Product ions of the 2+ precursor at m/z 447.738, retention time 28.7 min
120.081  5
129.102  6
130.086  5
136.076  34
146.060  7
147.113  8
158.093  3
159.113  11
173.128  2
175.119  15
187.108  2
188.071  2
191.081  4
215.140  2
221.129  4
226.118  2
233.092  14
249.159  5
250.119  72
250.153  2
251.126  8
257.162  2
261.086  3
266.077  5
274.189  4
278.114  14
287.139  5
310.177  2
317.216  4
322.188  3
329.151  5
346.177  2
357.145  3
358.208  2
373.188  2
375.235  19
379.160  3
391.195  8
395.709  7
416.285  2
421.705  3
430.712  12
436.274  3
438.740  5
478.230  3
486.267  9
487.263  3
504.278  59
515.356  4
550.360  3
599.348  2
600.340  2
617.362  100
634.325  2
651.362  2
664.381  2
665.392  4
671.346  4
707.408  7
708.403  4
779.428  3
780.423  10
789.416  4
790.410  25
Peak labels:
- y1 +R, 175.119
- y3 +LS, 375.235
- y4 +E, 504.278
- y5 +L, 617.362
- b2 +YN, 278.114
- b3 +L, 391.195
- y1-NH3, 158.093
- y3-NH3, 358.208
- y4-H2O, 486.267
- y5-H2O, 599.348
- y5-NH3, 600.340
- b2-NH3, 261.086
- b3-H2O, 373.188
- a2, 250.119
- Y immonium, 136.076
Best hit: YNLELSR
How sure: possible
Close rivals: none
Neutral mass: 893.461 Da

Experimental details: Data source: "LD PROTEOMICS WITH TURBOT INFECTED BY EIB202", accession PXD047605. Taxon: Scophthalmus maximus. Recorded for this sample: material: liver lipid droplets; time: 48 hours post-injection; treatment: PBS injection (control). Proteins were subjected to digestion with trypsin. Run on Q Exactive HF, fragmented with HCD.